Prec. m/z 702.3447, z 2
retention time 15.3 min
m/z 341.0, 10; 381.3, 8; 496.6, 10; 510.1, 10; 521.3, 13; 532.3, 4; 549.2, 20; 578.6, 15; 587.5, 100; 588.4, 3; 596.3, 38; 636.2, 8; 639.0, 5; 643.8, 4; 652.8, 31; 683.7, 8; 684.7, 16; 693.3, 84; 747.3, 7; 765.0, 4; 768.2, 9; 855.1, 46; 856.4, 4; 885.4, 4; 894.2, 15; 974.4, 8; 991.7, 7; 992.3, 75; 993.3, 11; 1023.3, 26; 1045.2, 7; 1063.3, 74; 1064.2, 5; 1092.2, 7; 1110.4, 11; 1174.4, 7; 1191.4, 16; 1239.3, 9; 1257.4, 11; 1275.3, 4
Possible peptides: {"VLQAHSEEESFK": "secure, 99%"}
Modified residues: none
Molecular formula: C61H94N16O22
Protein match: Glycine--tRNA ligase beta subunit (glyS, A0A2T5IKB5)
Taxon: Trichococcus patagoniensis
Precursor neutral mass: 1402.675 Da
Peak assignments: 341.0: b3, 496.6: y8(2+), 510.1: y4, 521.3: a5, 549.2: b5, 596.3: y10(2+), 636.2: b6, 643.8: y11-18(2+), 652.8: y11(2+), 693.3: precursor-18(2+), 747.3: b7-18, 768.2: y6, 855.1: y7, 894.2: b8, 974.4: y8-18, 992.3: y8, 993.3: y8 M+1, 1023.3: b9, 1045.2: y9-18, 1063.3: y9, 1064.2: y9 M+1, 1110.4: b10, 1174.4: y10-17, 1191.4: y10, 1257.4: b11

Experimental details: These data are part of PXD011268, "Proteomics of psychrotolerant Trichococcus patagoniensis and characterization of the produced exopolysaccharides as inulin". Sample: Trichococcus patagoniensis. Experimental condition: strain: DSM 18806T; material: cells; treatment: growth at 30 °C; extract: French press lysate, in-gel tryptic digest; fraction: gel slice a. The digest was prepared with trypsin. Data were collected with CID fragmentation on LTQ Orbitrap. Fragment m/z values are accurate only to about 0.5.